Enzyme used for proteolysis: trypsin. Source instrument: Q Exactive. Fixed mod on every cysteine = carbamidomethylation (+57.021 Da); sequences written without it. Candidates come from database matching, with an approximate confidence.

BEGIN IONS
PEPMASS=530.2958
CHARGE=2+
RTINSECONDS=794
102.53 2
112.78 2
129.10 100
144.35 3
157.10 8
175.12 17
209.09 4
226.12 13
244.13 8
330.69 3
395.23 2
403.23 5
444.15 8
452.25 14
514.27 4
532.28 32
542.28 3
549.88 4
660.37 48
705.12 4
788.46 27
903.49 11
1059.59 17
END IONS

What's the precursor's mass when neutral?
M = (m/z − 1.00728) × 2 = 1058.577 Da.

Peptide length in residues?
Residues: 9.

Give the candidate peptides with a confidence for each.
GVDKKEVER
Reliability: 0.99

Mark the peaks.
ion	m/z
a2+	129.10
b2+	157.10
y1+	175.12
a3+	244.13
y5++	330.69
y3+	403.23
y7++	452.25
y4-H2O+	514.27
y4+	532.28
y5+	660.37
y6+	788.46
y7+	903.49
prec+	1059.59

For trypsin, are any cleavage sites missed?
Yes; the enzyme missed 2, after K4 and K5.

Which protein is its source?
Elongation factor Tu (tufA, A0A0B7GXP9, Treponema phagedenis), residues 282 to 290 (other genes whose proteins hold it: 1).